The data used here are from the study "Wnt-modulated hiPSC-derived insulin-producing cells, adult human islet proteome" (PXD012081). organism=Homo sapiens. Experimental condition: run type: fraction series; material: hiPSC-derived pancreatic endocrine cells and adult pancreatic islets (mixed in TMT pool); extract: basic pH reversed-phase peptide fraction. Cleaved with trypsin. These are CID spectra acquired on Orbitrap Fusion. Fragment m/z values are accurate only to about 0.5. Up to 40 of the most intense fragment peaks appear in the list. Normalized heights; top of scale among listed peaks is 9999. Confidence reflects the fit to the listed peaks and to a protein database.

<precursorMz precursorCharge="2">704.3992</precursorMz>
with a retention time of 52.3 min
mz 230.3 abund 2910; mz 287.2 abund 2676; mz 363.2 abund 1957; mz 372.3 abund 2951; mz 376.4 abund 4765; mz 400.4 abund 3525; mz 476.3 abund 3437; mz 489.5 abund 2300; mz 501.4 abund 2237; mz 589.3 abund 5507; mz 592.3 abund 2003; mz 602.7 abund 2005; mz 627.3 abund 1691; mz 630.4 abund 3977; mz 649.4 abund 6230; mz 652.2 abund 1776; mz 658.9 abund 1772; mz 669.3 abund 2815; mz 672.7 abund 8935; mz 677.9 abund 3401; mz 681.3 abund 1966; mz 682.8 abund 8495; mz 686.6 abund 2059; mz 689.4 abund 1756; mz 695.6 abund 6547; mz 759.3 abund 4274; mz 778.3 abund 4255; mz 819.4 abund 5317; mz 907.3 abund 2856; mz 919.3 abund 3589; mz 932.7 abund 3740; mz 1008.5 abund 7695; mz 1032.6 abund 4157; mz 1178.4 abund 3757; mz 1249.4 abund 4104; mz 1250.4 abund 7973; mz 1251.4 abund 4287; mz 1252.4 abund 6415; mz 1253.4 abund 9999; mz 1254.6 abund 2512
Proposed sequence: [TMT6plex]-GITEEC[Carbamidomethyl]LK[TMT6plex] - very high
Mods: a TMT 6/10/11-plex tag on the N-terminus, carbamidomethylation on C6 and a TMT 6/10/11-plex tag on K8 | Molecular formula: C55[13C]8H108N12[15N]2O19S | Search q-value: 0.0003 | Protein match: Apoptotic chromatin condensation inducer in the nucleus (ACIN1, Q9UKV3) | Neutral mass: 1406.784 Da | Order not shown by the fragments: none
Ions assigned: 1008.5 [y6]; 695.6 [precursor-H2O++]; 649.4 [y3]; 376.4 [y1]; 759.3 [b5]; 778.3 [y4]; 1032.6 [b7]; 630.4 [b4]; 919.3 [b6]; 400.4 [b2]; 372.3 [a2]; 907.3 [y5]; 287.2 [b1]; 489.5 [y2]; 501.4 [b3]